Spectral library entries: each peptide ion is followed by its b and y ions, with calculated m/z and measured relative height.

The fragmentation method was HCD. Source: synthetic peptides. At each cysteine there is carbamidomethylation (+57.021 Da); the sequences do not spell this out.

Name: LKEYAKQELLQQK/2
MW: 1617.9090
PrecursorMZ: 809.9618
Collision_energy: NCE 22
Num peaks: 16
242.186 15 b2
275.171 32 y2
371.229 33 b3
403.230 39 y3
516.314 29 y4
605.329 26 b5
629.398 25 y5
689.372 100 y11^2+
733.424 35 b6
736.909 68 b12^2+
753.420 28 y12^2+
886.499 38 y7
1014.594 29 y8
1103.609 35 b9
1216.694 28 b10
1344.752 43 b11

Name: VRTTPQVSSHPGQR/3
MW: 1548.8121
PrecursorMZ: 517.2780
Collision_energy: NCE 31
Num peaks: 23
175.119 6 y1
229.130 9 y4^2+
278.166 6 b5^2+
297.659 15 y5^2+
341.175 6 y6^2+
342.195 15 b6^2+
360.199 6 y3
384.691 12 y7^2+
391.730 9 b7^2+
434.225 6 y8^2+
435.246 3 b8^2+
457.252 100 y4
458.272 26 b4
546.781 6 y10^2+
547.291 12 b10^2+
594.311 12 y5
681.343 21 y6
683.383 38 b6
768.375 38 y7
782.452 9 b7
867.443 9 y8
869.484 6 b8
956.516 24 b9

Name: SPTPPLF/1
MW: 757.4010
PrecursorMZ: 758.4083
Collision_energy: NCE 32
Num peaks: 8
185.092 4 b2
279.170 1 y2
286.140 2 b3
376.223 14 y3
383.193 1 b4
473.276 100 y4
574.324 4 y5
593.329 4 b6

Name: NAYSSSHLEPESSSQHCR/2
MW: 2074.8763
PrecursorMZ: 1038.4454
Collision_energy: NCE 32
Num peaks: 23
175.119 16 y1
186.087 11 b2
335.150 7 y2
349.151 13 b3
472.209 5 y3
610.247 4 b6
733.826 8 y12^2+
747.306 23 b7
774.331 6 y6
777.342 7 y13^2+
820.858 7 y14^2+
860.390 25 b8
861.363 19 y7
864.374 8 y15^2+
945.905 6 y16^2+
981.424 5 y17^2+
989.432 48 b9
1087.458 100 y9
1216.501 44 y10
1329.585 24 y11
1466.644 10 y12
1553.676 5 y13
1727.740 5 y15

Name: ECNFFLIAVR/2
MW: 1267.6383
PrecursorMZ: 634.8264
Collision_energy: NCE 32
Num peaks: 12
175.119 19 y1
274.187 9 y2
290.081 18 b2
345.224 49 y3
404.123 7 b3
458.309 49 y4
551.192 4 b4
571.393 71 y5
718.461 100 y6
865.529 38 y7
979.572 64 y8
1139.603 2 y9

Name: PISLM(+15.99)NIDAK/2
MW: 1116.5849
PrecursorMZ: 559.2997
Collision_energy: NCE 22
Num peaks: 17
147.113 4 y1
211.144 39 b2
218.150 30 y2
298.176 8 b3
333.177 6 y3
411.260 3 b4
454.231 3 y8^2+
510.773 6 y9^2+
558.296 3 b5
560.304 4 y5
707.339 8 y6
785.423 4 b7
820.423 8 y7
900.450 32 b8
907.455 100 y8
971.487 3 b9
1020.539 7 y9

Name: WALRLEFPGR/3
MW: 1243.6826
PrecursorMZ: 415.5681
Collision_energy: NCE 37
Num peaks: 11
165.100 7 y3^2+
175.119 48 y1
232.140 9 y2
329.193 51 y3
437.748 8 y7^2+
476.262 36 y4
494.290 22 y8^2+
529.809 100 y9^2+
605.304 22 y5
718.388 36 y6
769.436 3 b6

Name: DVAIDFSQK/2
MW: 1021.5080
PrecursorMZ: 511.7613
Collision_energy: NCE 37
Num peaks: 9
147.113 10 y1
215.103 100 b2
275.171 19 y2
286.140 26 b3
362.203 45 y3
509.272 42 y4
624.299 52 y5
737.383 23 y6
808.420 48 y7

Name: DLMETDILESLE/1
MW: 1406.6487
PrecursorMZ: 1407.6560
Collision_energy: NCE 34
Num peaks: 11
148.060 5 y1
229.118 49 b2
261.145 6 y2
348.177 3 y3
360.159 44 b3
489.201 59 b4
590.249 44 b5
705.276 100 b6
818.360 57 b7
931.444 16 b8
1060.487 5 b9

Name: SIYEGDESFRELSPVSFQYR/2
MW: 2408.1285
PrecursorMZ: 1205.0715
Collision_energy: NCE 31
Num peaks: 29
175.119 23 y1
201.123 6 b2
338.182 7 y2
364.187 5 b3
466.241 5 y3
493.229 2 b4
613.309 6 y4
665.278 2 b6
691.365 3 y11^2+
700.341 9 y5
757.344 1 b13^2+
764.899 4 y12^2+
799.410 4 y6
808.415 28 y13^2+
872.936 100 y14^2+
896.462 24 y7
930.450 3 y15^2+
958.961 35 y16^2+
983.495 18 y8
1023.482 2 y17^2+
1096.579 12 y9
1105.013 4 y18^2+
1225.621 12 y10
1313.564 7 b11
1426.649 5 b12
1513.681 10 b13
1709.802 2 b15
1796.834 2 b16
1943.902 1 b17

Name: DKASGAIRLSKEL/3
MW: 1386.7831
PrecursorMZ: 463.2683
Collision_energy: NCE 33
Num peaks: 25
132.102 28 y1
244.129 27 b2
261.145 6 y2
315.166 17 b3
389.239 5 y3
400.225 3 b8^2+
402.198 3 b4
429.774 1 y7^2+
456.767 2 b9^2+
465.293 3 y8^2+
476.271 4 y4
493.803 20 y9^2+
500.283 5 b10^2+
530.257 2 b6
537.319 60 y10^2+
564.330 24 b11^2+
572.838 100 y11^2+
589.356 2 y5
628.852 12 b12^2+
636.885 2 y12^2+
745.457 5 y6
858.541 4 y7
929.578 2 y8
986.599 7 y9
1073.631 3 y10

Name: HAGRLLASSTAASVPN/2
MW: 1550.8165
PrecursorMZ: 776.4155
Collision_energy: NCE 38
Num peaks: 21
133.061 9 y1
209.103 9 b2
230.114 100 y2
329.182 2 y3
403.735 4 b8^2+
422.226 3 b4
447.251 8 b9^2+
497.775 20 b10^2+
533.294 24 b11^2+
535.310 2 b5
568.812 12 b12^2+
612.328 4 b13^2+
648.394 3 b6
719.431 6 b7
806.463 3 b8
893.495 2 b9
994.543 4 b10
1065.580 4 b11
1136.617 3 b12
1223.649 10 b13
1322.718 6 b14